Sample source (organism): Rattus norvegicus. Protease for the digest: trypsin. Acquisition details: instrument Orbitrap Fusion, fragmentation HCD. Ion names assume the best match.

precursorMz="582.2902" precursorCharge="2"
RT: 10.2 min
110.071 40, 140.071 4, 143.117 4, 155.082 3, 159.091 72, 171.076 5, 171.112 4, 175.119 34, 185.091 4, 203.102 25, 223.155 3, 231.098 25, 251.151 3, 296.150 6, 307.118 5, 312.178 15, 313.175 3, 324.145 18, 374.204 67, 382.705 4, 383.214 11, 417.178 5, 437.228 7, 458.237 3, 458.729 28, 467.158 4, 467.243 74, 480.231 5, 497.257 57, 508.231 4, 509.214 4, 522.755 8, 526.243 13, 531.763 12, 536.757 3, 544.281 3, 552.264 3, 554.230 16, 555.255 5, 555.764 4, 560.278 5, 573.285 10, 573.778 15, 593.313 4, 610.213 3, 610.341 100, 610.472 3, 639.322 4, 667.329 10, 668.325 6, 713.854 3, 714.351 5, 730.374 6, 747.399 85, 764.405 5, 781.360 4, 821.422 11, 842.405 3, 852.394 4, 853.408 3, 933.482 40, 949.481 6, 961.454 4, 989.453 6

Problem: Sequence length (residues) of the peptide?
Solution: A total of 9 residues.

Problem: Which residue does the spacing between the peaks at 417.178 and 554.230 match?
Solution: The match is histidine (H): gap 137.052, residue mass 137.059.

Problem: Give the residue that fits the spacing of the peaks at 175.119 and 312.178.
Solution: The residue mass of histidine (H) is 137.059, which matches the gap of 137.059.

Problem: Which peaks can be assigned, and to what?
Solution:
y1: 175.12
y2: 312.18
y3: 383.21
y4: 497.26
y5: 610.34
y6: 747.40
y6++: 374.20
y7: 933.48
y7++: 467.24
y8++: 531.76
b2: 231.10
b3: 417.18
b4: 554.23
b6: 781.36
b7: 852.39
b8: 989.45
y4-NH3: 480.23
y5-NH3: 593.31
y6-NH3: 730.37
y7-NH3++: 458.73
y8-H2O++: 522.76
a2: 203.10
a4: 526.24
parent-H2O++: 573.29
parent-NH3++: 573.78
internal HL-CO: 223.16
internal HL: 251.15
internal WH-CO: 296.15
internal WH: 324.15
internal WHL: 437.23
imm H: 110.07
imm W: 159.09

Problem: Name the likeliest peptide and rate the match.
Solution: TEWHLNAHR, 99%

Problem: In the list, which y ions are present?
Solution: y1, y2, y3, y4, y5, y6, y7 and y8.